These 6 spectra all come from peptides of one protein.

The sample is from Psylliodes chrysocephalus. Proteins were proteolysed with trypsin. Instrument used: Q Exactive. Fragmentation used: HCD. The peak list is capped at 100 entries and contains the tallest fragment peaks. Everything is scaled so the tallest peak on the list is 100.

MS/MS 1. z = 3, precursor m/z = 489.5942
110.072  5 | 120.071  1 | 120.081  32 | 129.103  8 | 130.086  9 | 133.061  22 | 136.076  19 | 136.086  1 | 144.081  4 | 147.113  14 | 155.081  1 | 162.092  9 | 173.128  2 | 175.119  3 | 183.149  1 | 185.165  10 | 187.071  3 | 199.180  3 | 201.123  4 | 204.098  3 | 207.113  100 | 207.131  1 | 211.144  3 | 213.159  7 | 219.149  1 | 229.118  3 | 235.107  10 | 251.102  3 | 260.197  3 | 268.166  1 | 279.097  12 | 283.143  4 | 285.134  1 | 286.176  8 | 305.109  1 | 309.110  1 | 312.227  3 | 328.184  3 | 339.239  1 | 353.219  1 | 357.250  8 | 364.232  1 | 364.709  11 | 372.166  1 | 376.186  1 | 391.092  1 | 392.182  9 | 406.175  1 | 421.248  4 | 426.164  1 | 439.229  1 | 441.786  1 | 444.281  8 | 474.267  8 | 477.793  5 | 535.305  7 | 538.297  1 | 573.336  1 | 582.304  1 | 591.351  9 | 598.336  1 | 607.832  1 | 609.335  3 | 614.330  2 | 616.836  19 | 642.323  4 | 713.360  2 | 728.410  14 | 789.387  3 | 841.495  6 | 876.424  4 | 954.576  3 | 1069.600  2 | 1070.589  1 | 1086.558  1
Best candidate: SFYDLLHFSPLK
Assignment confidence: 0.99
What each peak is:
| m/z | ion |
|---|---|
| 110.072 | imm H |
| 120.081 | imm F |
| 129.103 | y1-H2O |
| 130.086 | y1-NH3 |
| 136.076 | imm Y |
| 147.113 | y1 |
| 183.149 | int PL-CO |
| 201.123 | int DL-CO |
| 207.113 | a2 |
| 211.144 | int PL |
| 229.118 | int DL |
| 235.107 | b2 |
| 251.102 | int YD-CO |
| 260.197 | y2 |
| 279.097 | int YD |
| 285.134 | int HF |
| 339.239 | y3-H2O |
| 357.250 | y3 |
| 364.232 | int LLH |
| 364.709 | y6++ |
| 372.166 | int HFS |
| 392.182 | int YDL |
| 421.248 | y7++ |
| 426.164 | int FYD |
| 444.281 | y4 |
| 477.793 | y8++ |
| 535.305 | y9++ |
| 573.336 | y5-H2O |
| 591.351 | y5 |
| 607.832 | y10-H2O++ |
| 616.836 | y10++ |
| 728.410 | y6 |
| 841.495 | y7 |
| 876.424 | b7 |
| 954.576 | y8 |
| 1069.600 | y9 |

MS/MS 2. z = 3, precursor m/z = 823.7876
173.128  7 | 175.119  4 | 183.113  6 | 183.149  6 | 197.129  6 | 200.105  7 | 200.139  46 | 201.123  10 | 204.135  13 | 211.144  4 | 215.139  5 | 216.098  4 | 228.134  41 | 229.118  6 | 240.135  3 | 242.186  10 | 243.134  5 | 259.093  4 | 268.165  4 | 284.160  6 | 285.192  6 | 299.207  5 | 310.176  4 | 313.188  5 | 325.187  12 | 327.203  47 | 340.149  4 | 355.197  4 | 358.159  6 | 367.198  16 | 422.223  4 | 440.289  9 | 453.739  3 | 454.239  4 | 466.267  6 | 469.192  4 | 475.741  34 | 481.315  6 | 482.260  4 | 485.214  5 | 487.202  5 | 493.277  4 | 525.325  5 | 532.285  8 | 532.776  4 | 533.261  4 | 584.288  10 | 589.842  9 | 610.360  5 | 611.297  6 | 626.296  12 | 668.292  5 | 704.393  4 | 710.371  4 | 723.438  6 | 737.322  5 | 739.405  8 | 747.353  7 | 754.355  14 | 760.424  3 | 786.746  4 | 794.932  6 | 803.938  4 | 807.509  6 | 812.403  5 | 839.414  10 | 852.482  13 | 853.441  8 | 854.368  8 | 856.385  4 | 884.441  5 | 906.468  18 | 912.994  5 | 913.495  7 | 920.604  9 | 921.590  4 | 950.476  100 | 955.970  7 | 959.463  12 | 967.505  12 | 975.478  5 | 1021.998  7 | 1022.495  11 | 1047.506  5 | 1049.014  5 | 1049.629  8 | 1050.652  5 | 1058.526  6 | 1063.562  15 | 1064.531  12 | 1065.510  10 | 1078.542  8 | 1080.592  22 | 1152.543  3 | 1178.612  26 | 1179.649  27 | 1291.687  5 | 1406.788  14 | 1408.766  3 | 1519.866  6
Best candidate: NLVIKPAALEELDLPVQC[+57.0215]VYGK
Assignment confidence: 0.99
What each peak is:
| m/z | ion |
|---|---|
| 183.149 | int LP-CO |
| 197.129 | int PV |
| 200.139 | a2 |
| 201.123 | int LD-CO |
| 204.135 | y2 |
| 211.144 | int LP |
| 215.139 | int LE-CO |
| 228.134 | b2 |
| 229.118 | int LD |
| 240.135 | int PAA |
| 242.186 | int IK |
| 243.134 | int LE |
| 259.093 | int EE |
| 299.207 | a3 |
| 310.176 | b3-NH3 |
| 325.187 | int PVQ |
| 327.203 | b3 |
| 340.149 | int ELD-H2O |
| 358.159 | int ELD |
| 367.198 | y3 |
| 440.289 | b4 |
| 466.267 | y4 |
| 475.741 | y8++ |
| 482.260 | int PAALE |
| 485.214 | int PVQC[+57.0215] |
| 487.202 | int EELD |
| 525.325 | b10++ |
| 532.285 | y9++ |
| 584.288 | int PVQC[+57.0215]V |
| 589.842 | b11++ |
| 626.296 | y5 |
| 737.322 | y6-NH3 |
| 747.353 | int PVQC[+57.0215]VY |
| 754.355 | y6 |
| 807.509 | b8 |
| 950.476 | y8 |
| 1049.629 | b10 |
| 1063.562 | y9 |
| 1406.788 | b13 |
| 1519.866 | b14 |

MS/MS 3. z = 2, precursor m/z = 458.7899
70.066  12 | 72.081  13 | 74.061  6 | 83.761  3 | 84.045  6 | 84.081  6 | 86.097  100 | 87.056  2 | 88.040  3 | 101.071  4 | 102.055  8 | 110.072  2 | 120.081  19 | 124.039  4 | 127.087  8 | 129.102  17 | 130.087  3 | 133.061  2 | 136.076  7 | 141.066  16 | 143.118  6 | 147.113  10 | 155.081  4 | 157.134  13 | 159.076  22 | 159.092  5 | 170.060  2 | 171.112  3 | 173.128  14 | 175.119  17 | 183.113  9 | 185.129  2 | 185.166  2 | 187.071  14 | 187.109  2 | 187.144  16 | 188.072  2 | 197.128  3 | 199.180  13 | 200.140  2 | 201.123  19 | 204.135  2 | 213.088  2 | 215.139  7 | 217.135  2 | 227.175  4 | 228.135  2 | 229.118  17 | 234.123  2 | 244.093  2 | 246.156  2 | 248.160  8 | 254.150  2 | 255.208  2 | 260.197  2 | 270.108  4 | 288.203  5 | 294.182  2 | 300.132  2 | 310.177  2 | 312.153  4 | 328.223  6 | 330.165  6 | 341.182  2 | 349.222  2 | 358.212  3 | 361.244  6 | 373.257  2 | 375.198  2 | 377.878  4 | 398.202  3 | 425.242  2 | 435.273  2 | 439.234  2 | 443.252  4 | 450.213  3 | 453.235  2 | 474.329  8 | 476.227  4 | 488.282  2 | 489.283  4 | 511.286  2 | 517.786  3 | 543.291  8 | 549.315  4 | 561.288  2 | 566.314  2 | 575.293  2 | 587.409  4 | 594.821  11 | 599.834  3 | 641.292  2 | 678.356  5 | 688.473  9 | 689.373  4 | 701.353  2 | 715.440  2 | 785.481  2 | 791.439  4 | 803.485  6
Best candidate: LDTILITK
Assignment confidence: 0.99
What each peak is:
| m/z | ion |
|---|---|
| 74.061 | imm T |
| 84.081 | imm K-NH3 |
| 86.097 | imm L/I |
| 88.040 | imm D |
| 129.102 | y1-H2O |
| 130.087 | y1-NH3 |
| 147.113 | y1 |
| 201.123 | a2 |
| 229.118 | b2 |
| 248.160 | y2 |
| 312.153 | b3-H2O |
| 328.223 | int TIL |
| 330.165 | b3 |
| 361.244 | y3 |
| 425.242 | b4-H2O |
| 443.252 | b4 |
| 474.329 | y4 |
| 587.409 | y5 |
| 785.481 | y7-H2O |
| 803.485 | y7 |

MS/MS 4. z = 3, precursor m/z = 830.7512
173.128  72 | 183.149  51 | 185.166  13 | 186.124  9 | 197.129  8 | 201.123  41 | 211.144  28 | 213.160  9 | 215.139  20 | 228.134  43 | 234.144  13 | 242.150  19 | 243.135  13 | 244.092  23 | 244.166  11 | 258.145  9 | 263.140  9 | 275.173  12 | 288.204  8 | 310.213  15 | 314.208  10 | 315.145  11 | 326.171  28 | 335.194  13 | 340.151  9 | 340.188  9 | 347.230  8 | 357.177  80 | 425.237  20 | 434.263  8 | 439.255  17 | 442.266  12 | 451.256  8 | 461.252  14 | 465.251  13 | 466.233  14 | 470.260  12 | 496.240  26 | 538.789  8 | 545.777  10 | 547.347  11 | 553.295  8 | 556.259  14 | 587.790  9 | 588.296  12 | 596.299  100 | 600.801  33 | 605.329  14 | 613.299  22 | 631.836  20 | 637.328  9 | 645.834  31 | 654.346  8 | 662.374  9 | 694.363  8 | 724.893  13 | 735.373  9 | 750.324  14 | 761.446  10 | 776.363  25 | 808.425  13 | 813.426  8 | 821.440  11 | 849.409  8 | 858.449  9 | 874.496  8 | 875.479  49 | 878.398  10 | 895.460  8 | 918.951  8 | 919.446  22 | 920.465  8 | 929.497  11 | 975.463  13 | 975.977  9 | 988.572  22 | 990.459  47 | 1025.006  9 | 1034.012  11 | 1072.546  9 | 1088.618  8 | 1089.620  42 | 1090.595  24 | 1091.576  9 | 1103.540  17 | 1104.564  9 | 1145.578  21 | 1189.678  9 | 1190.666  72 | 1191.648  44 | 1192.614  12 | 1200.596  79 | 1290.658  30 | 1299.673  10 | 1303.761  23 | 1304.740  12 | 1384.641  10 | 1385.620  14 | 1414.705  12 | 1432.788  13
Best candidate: SIIQVHNHFDVPIDVYFMTSK
Assignment confidence: 0.99
What each peak is:
| m/z | ion |
|---|---|
| 173.128 | a2 |
| 201.123 | b2 |
| 234.144 | y2 |
| 310.213 | int VPI |
| 314.208 | b3 |
| 326.171 | int PID |
| 335.194 | y3 |
| 425.237 | b4-NH3 |
| 442.266 | b4 |
| 465.251 | b8++ |
| 466.233 | y4 |
| 538.789 | b9++ |
| 587.790 | b10-NH3++ |
| 588.296 | b10-NH3++ isotope |
| 596.299 | b10++ |
| 600.801 | y10++ |
| 613.299 | y5 |
| 637.328 | b11-NH3++ |
| 645.834 | b11++ |
| 694.363 | b12++ |
| 735.373 | int PIDVYF |
| 776.363 | y6 |
| 808.425 | b14++ |
| 929.497 | b8 |
| 975.463 | y16++ |
| 990.459 | y8 |
| 1025.006 | y17++ |
| 1103.540 | y9 |
| 1145.578 | y19++ |
| 1200.596 | y10 |
| 1290.658 | b11 |
| 1299.673 | y11 |
| 1414.705 | y12 |

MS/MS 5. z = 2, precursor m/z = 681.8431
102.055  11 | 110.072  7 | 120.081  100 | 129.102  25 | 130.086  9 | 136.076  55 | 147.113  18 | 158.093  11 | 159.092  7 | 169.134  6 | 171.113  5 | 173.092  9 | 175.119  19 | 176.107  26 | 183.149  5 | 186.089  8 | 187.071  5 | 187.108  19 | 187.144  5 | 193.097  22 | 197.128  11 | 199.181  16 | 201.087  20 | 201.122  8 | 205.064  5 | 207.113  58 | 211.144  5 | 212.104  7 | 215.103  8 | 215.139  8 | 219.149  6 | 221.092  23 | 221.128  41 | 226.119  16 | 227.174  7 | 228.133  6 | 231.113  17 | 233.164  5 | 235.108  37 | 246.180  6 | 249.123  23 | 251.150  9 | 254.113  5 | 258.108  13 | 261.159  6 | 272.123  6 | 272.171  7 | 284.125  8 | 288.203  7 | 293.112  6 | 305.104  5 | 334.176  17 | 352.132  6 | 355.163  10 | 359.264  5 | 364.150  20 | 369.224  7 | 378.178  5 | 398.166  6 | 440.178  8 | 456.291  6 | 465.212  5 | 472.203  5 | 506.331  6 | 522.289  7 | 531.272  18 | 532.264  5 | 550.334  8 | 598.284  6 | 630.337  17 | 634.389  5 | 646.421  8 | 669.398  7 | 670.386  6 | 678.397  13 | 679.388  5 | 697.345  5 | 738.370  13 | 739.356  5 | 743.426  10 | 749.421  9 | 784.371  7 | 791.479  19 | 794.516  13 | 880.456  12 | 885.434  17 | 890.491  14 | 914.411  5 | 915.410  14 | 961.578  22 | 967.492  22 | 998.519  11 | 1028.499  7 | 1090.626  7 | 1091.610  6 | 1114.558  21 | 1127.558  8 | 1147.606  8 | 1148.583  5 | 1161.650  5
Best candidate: FTFSMDQFIVK
Assignment confidence: 0.99
What each peak is:
| m/z | ion |
|---|---|
| 120.081 | imm F |
| 129.102 | y1-H2O |
| 130.086 | y1-NH3 |
| 147.113 | y1 |
| 221.128 | a2 |
| 231.113 | b2-H2O |
| 246.180 | y2 |
| 249.123 | b2 |
| 359.264 | y3 |
| 378.178 | b3-H2O |
| 465.212 | b4-H2O |
| 506.331 | y4 |
| 634.389 | y5 |
| 749.421 | y6 |
| 880.456 | y7 |
| 967.492 | y8 |
| 1114.558 | y9 |

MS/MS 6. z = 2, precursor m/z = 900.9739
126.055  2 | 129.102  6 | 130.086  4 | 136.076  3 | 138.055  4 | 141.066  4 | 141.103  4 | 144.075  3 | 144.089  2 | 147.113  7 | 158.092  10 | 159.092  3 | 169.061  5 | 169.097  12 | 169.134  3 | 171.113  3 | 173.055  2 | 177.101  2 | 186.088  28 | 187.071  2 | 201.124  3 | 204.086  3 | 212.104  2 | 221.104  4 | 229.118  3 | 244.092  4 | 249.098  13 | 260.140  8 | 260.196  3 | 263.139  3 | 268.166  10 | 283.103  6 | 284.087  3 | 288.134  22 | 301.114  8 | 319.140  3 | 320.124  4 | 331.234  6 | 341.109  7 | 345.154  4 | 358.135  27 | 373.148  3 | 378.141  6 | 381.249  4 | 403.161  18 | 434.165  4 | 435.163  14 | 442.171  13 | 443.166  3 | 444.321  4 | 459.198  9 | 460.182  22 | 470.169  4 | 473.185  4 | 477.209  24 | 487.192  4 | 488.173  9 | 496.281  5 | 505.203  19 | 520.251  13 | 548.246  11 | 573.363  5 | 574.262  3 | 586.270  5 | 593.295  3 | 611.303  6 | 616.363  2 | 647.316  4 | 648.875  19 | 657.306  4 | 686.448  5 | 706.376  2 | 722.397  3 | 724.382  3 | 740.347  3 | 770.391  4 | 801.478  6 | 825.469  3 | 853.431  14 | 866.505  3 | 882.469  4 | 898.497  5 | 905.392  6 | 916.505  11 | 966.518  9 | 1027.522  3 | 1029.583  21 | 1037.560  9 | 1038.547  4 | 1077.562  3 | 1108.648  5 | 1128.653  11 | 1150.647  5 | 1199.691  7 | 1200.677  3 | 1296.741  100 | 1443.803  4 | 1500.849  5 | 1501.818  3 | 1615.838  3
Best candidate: NADGFPAVIDDLEIALK
Assignment confidence: 0.99
What each peak is:
| m/z | ion |
|---|---|
| 129.102 | y1-H2O |
| 130.086 | y1-NH3 |
| 141.103 | int PA-CO |
| 147.113 | y1 |
| 158.092 | a2 |
| 169.061 | b2-NH3 |
| 169.097 | int PA |
| 171.113 | int AV |
| 173.055 | int DG |
| 186.088 | b2 |
| 187.071 | int AD |
| 201.124 | int ID-CO |
| 229.118 | int ID |
| 244.092 | int ADG |
| 260.196 | y2 |
| 268.166 | int PAV |
| 283.103 | b3-H2O |
| 284.087 | b3-NH3 |
| 301.114 | b3 |
| 320.124 | int DGF |
| 331.234 | y3 |
| 341.109 | b4-NH3 |
| 358.135 | b4 |
| 381.249 | int PAVI |
| 444.321 | y4 |
| 473.185 | int DDLE |
| 477.209 | a5 |
| 487.192 | b5-H2O |
| 488.173 | b5-NH3 |
| 505.203 | b5 |
| 573.363 | y5 |
| 611.303 | int PAVIDD |
| 648.875 | y12++ |
| 686.448 | y6 |
| 722.397 | y13++ |
| 801.478 | y7 |
| 898.497 | y8-H2O |
| 916.505 | y8 |
| 1029.583 | y9 |
| 1128.653 | y10 |
| 1199.691 | y11 |
| 1296.741 | y12 |
| 1443.803 | y13 |
| 1500.849 | y14 |
| 1615.838 | y15 |

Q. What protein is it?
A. Vacuolar protein sorting-associated protein (PSYICH_LOCUS2073, A0A9P0CGT8).